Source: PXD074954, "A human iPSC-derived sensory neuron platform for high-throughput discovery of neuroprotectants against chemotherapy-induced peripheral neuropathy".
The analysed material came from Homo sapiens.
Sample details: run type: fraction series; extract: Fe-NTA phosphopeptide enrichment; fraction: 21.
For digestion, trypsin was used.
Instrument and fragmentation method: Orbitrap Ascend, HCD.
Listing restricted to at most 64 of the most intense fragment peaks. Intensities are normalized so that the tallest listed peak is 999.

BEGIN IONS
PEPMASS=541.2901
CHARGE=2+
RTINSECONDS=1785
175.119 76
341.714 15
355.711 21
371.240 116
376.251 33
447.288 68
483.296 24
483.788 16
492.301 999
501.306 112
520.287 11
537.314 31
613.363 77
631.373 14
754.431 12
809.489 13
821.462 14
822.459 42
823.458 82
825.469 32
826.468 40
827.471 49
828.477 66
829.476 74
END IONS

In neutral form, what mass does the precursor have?
1080.566 Da, calculated as (m/z − 1.00728) × 2.

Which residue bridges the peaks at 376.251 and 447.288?
The interval measures 71.037 and matches alanine (A), residue mass 71.037.

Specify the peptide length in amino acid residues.
It contains 7 residues.

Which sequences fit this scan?
(+304.21)-AAPS(+79.97)PVR
Probability: 98%

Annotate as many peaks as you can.
175.119: y1+ | 371.240: y3+ | 376.251: b1+ | 447.288: b2+ | 537.314: y5-H3PO4+ | 613.363: b4-H3PO4+ | 809.489: b6-H3PO4+ | 492.301: p-H3PO4++

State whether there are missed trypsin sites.
Count: 0.

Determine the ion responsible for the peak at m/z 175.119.
The annotation at m/z 175.119 is y1+, which stands for the last residue (R), charge 1+.